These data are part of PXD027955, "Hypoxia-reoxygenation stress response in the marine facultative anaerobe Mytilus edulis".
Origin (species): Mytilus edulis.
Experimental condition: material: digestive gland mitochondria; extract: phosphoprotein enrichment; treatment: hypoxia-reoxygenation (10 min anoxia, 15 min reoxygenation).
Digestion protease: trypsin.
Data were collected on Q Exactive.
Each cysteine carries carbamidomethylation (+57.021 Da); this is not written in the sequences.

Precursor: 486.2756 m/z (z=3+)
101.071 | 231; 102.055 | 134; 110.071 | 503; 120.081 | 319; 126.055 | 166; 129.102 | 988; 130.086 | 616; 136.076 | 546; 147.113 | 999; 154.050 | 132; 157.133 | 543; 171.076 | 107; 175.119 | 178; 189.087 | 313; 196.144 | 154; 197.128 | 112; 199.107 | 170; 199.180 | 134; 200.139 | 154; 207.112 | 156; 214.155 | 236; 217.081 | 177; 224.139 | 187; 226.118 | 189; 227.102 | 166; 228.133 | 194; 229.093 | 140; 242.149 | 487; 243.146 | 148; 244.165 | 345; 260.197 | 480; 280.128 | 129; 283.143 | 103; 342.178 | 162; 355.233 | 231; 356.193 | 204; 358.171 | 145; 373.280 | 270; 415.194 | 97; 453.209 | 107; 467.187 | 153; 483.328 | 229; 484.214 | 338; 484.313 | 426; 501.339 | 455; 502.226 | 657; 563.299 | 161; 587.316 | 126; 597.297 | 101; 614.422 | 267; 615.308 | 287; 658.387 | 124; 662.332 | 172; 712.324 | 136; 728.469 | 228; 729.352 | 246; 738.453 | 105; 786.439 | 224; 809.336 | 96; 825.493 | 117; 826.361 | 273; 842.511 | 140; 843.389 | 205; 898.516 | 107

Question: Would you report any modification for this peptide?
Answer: Modifications to report: none.

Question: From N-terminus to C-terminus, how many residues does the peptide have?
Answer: Peptide length = 13 residues.

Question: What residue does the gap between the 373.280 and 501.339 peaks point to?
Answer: That is a gap of 128.059, so it matches glutamine (Q) (residue mass 128.059).

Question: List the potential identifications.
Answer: KNDGSLNNIQIIK (99%)

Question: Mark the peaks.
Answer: {"147.113": "y1", "129.102": "y1-18", "502.226": "b5", "130.086": "y1-17", "242.149": "int IQ", "260.197": "y2", "501.339": "y4", "484.313": "y4-17", "484.214": "b5-18", "615.308": "b6", "826.361": "b8-17", "373.280": "y3", "614.422": "y5", "729.352": "b7", "214.155": "int IQ-28", "355.233": "int IQI", "101.071": "Imm-Q", "483.328": "y4-18", "728.469": "y6", "843.389": "b8", "356.193": "int NIQ", "228.133": "int LN", "226.118": "b2-17", "342.178": "int LNN", "200.139": "int LN-28", "243.146": "b2", "358.171": "b3", "842.511": "y7", "229.093": "int NN", "712.324": "b7-17", "587.316": "a6", "171.076": "b3-17^2", "597.297": "b6-18", "415.194": "b4"}

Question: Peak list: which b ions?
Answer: b2, b3, b4, b5, b6, b7 and b8.

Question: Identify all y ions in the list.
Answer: y1, y2, y3, y4, y5, y6 and y7.

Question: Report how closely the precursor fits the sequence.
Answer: The calculated m/z equals 486.2755; accordingly, the error equals +0.3 ppm.

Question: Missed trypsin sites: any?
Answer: Yes, 1: after K1.